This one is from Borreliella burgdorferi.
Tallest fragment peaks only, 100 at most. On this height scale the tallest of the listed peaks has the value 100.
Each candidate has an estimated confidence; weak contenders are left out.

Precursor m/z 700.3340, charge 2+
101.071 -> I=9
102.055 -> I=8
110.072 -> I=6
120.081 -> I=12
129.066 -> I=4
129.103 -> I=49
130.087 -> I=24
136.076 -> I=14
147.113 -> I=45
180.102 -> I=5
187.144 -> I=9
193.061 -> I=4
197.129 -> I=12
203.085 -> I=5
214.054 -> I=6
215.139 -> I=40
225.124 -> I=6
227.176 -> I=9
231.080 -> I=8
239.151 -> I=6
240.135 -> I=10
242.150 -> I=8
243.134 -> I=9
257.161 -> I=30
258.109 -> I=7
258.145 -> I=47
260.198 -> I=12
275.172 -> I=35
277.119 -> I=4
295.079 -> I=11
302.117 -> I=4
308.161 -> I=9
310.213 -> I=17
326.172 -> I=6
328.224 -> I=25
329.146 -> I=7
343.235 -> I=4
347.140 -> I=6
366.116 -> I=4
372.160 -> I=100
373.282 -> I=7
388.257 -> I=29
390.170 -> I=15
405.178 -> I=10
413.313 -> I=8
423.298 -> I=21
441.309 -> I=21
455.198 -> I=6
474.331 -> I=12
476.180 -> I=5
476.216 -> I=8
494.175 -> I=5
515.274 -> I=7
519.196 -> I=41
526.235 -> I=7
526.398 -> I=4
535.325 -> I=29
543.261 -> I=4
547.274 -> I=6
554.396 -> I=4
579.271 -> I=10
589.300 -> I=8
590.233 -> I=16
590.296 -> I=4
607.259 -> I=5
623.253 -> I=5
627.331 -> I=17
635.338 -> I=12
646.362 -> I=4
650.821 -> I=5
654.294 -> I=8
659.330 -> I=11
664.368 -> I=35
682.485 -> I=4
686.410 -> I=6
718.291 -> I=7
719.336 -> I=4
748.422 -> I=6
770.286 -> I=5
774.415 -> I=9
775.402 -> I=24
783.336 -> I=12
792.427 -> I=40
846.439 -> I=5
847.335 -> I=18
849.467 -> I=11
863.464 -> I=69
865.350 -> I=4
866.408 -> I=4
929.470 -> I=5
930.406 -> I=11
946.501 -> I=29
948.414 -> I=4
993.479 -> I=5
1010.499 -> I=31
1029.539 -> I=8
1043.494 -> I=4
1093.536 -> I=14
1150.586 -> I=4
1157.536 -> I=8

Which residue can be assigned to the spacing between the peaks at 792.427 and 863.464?
The gap is 71.037, which matches alanine (A), residue mass 71.037.

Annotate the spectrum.
* 147.113 = y1 +K
* 275.172 = y2 +Q
* 388.257 = y3 +I
* 535.325 = y4 +F
* 664.368 = y5 +E
* 792.427 = y6 +Q
* 863.464 = y7 +A
* 1010.499 = y8 +M(ox)
* 1157.536 = y9 +M(ox)
* 579.271 = y9++
* 243.134 = b2 +EL
* 390.170 = b3 +M(ox)
* 865.350 = b7
* 129.103 = y1-H2O
* 130.087 = y1-NH3
* 257.161 = y2-H2O
* 258.145 = y2-NH3
* 646.362 = y5-H2O
* 774.415 = y6-H2O
* 775.402 = y6-NH3
* 846.439 = y7-NH3
* 946.501 = y8-CH4SO
* 993.479 = y8-NH3
* 1093.536 = y9-CH4SO
* 547.274 = y9-CH4SO++
* 225.124 = b2-H2O
* 326.172 = b3-CH4SO
* 372.160 = b3-H2O
* 519.196 = b4-H2O
* 590.233 = b5-H2O
* 718.291 = b6-H2O
* 847.335 = b7-H2O
* 948.414 = b8-CH4SO
* 102.055 = a1
* 215.139 = a2
* 242.150 = IQ internal
* 258.109 = QE internal
* 277.119 = EF internal
* 295.079 = M(ox)M(ox) internal
* 329.146 = AQE internal
* 347.140 = M(ox)AQ internal
* 366.116 = M(ox)M(ox)A internal
* 405.178 = QEF internal
* 476.180 = M(ox)AQE internal
* 476.216 = AQEF internal
* 494.175 = M(ox)M(ox)AQ internal
* 101.071 = imm. Q
* 120.081 = imm. F

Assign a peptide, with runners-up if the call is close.
ELM(ox)M(ox)AQEFIQK, 99%

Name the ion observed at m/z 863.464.
The m/z 863.464 peak is y7, meaning the last 7 residues (AQEFIQK), charge 1+.